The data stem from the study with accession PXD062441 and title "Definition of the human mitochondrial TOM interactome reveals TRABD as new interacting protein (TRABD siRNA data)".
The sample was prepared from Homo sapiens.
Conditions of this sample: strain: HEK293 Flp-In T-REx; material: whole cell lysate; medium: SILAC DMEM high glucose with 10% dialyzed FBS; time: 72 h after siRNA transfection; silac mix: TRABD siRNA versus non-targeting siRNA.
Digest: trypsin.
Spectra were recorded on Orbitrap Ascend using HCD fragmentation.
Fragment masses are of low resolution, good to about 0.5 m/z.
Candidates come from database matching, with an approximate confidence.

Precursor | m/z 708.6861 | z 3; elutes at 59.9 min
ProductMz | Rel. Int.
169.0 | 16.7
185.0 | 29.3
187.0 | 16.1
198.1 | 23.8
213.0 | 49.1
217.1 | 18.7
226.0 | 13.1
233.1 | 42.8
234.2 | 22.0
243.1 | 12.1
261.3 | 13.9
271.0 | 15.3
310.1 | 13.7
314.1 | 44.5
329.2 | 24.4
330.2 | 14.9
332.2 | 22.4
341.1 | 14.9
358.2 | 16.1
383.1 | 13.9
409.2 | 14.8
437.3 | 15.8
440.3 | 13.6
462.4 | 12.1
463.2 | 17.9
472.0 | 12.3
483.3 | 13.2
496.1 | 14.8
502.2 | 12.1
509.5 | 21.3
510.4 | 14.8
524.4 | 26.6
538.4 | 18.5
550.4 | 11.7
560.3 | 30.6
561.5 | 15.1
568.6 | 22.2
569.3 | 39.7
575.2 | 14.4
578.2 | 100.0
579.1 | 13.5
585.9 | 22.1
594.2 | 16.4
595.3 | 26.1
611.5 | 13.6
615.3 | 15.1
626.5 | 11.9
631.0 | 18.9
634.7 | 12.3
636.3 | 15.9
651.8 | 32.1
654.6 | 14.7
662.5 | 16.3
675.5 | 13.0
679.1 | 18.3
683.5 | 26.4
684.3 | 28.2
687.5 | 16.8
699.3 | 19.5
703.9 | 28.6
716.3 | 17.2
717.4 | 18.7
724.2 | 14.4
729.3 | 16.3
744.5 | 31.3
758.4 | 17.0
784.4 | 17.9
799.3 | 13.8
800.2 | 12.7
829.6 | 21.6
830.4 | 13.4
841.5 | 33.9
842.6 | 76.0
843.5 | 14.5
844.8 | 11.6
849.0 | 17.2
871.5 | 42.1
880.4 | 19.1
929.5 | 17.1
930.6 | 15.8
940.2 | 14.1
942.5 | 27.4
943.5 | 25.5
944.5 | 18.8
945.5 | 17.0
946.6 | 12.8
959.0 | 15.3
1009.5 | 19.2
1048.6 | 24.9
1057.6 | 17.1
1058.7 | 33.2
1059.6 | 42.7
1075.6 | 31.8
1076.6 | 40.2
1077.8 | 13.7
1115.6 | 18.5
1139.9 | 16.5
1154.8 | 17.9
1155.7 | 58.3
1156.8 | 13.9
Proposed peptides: {"GAALDVHESEPFSFSQGPLK[Label:13C(6)15N(2)]": "30%"}
Observed mass: 2123.036 Da
Annotation: y5 at 550.4 | y7 at 784.4 | y8 at 871.5 | y10 at 1115.6 | y14++ at 799.3 | y15++ at 849.0 | b10 at 1009.5 | b14++ at 744.5 | b9 or b17++ at 880.4